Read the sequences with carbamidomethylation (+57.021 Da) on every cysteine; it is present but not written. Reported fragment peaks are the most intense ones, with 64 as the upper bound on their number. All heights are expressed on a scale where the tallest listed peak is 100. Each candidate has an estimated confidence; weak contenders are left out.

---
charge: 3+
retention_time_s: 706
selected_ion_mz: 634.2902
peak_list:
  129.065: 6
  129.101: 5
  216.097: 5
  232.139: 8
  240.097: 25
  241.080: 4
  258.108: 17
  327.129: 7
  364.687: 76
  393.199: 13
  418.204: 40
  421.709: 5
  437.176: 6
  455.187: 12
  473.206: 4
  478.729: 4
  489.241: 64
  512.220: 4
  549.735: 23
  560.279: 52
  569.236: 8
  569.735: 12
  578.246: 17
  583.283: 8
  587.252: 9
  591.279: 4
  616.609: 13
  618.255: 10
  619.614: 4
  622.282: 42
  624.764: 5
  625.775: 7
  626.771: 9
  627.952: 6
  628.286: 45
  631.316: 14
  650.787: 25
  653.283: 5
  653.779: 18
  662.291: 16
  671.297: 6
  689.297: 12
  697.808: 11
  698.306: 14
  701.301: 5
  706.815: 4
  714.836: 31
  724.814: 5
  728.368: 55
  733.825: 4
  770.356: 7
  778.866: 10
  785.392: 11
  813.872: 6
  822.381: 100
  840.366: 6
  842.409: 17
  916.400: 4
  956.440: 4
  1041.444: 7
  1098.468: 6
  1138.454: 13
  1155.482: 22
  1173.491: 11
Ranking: {"EQSQKPCSNGGPAAAGEGR": "99%"}
PTMs: only the fixed ones
Chemical formula: C74H121N27O30S
Precursor mass error: -0.3 ppm
Explained intensity: 82%
Peak labels: 822.381 is y(17)++, 364.687 is y(8)++, 489.241 is y(5)+, 728.368 is y(8)+, 560.279 is y(6)+, 628.286 is precursor-H2O+++, 418.204 is y(4)+, 714.836 is y(15)++, 240.097 is b(2)-H2O+, 650.787 is y(14)++, 549.735 is b(10)-H2O++, 1155.482 is b(11)-H2O+, 842.409 is y(10)+, 578.246 is b(11)-H2O++, 258.108 is b(2)+, 662.291 is b(13)-H2O++, 698.306 is b(14)-NH3++, 631.316 is y(7)+, 393.199 is y(9)++, 455.187 is b(4)-H2O+, 697.808 is b(14)-H2O++, 785.392 is y(9)+, 1173.491 is b(11)+, 778.866 is y(16)++, 587.252 is b(11)++, 626.771 is b(12)-H2O++, 583.283 is b(5)-H2O+, 232.139 is y(2)+, 770.356 is y(16)-NH3++, 327.129 is b(3)-H2O+, 1041.444 is b(9)-H2O+, 671.297 is b(13)++, 813.872 is y(17)-NH3++, 129.065 is AG internal, 840.366 is b(7)-H2O+, 1098.468 is b(10)-H2O+, 216.097 is QS internal, 421.709 is y(10)++, 478.729 is y(11)++, 733.825 is b(15)-NH3++, 706.815 is b(14)++, 241.080 is b(2)-NH3+, 591.279 is y(18)+++

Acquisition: Sample conditions: run type: standard. MS2 fragmentation method: HCD. No biological sample was used; the peptides were synthesised.